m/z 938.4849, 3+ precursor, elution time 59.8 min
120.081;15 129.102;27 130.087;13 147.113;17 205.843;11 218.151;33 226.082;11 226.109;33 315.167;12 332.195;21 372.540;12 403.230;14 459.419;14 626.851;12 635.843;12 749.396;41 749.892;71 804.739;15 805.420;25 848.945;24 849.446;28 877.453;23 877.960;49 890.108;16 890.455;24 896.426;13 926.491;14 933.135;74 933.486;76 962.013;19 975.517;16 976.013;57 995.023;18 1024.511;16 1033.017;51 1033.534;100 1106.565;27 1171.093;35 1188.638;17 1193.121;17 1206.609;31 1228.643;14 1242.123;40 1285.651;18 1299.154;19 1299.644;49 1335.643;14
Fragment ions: Imm-F = 120.081, y1-H2O = 129.102, y1-NH3 = 130.087, y1 = 147.113, y2 = 218.151, y3-NH3 = 315.167, y3 = 332.195, y4 = 403.230, y7 = 749.396, b14^2 = 848.945, b14^2 13C = 849.446, b15^2 = 877.453, b17^2 = 975.517, b18-NH3^2 = 1024.511, b18^2 = 1033.017, b19^2 = 1106.565, y13-NH3 = 1299.644
Best hit: RHC(cam)AVLYNVRLDQAGPVDFQAANAK [probable, 90%]
Modifications: carbamidomethylation on C3
Calculated monoisotopic mass: 2812.4191 Da
Error: +4.9 ppm
Backbone bonds with an ion: 9 of 24
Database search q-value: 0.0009
Protein match: Titin (TTN, A0ABM5EUM0)
Protein positions: 14232-14256
Organism: Pogona vitticeps
Residues the ladder does not order: R1-A14, P16-V17, Q20-A21

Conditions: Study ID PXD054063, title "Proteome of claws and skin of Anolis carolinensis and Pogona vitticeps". Species listed for the study: Anolis carolinensis and Pogona vitticeps. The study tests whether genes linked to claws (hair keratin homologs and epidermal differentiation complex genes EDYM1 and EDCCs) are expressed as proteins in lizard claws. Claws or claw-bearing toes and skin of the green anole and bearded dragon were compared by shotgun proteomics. Conditions of this sample: material: back skin. The proteins had been digested by trypsin. Instrument used: Orbitrap Exploris 480. Fragmentation used: HCD.